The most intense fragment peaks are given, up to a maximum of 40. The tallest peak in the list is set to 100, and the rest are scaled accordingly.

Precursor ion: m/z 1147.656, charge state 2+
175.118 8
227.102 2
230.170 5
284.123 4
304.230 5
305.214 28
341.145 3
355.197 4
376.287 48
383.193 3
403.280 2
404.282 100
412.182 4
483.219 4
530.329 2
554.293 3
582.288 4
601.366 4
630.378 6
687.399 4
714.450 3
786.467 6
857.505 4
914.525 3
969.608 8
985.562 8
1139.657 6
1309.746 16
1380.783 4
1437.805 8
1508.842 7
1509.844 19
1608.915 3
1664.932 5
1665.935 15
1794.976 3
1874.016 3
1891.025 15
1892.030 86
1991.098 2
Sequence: (+304.21)-VPEGVAGAPNEAALLALIER
P(correct): 0.99
PTMs: a TMTpro tag on the N-terminus
Calculated mass: 2293.2966 Da
Intensity explained: 66%
Bonds covered: 12 of 19
From protein: RNA-binding protein 47 (Rbm47, Q91WT8)
Species: Mus musculus
Observed mass: 2293.297 Da
Order not shown by the fragments: P2-E3, P9-E11, A12-L14, L17-E19
Ion assignments: 404.28 [b(1)] | 376.29 [a(1)] | 305.21 [whole tag] | 1309.75 [y(12)] | 1891.03 [y(19)] | 969.61 [y(9)] | 985.56 [b(8)] | 1437.81 [y(14)] | 175.12 [y(1)] | 1508.84 [y(15)] | 786.47 [b(5)] | 630.38 [b(3)] | 1664.93 [y(17)] | 284.12 [PEG internal] | 857.51 [b(6)] | 412.18 [APNE internal] | 687.40 [b(4)] | 483.22 [PNEAA internal] | 601.37 [y(5)] | 1380.78 [y(13)] | 1874.02 [y(19)-NH3] | 914.53 [b(7)] | 383.19 [PEGV internal] | 341.15 [PNE internal] | 714.45 [y(6)] | 530.33 [y(4)] | 227.10 [PE internal]

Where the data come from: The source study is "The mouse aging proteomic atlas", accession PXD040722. The sample is from Mus musculus. Cleavage enzyme: trypsin. For these measurements the instrument was Orbitrap Fusion Lumos.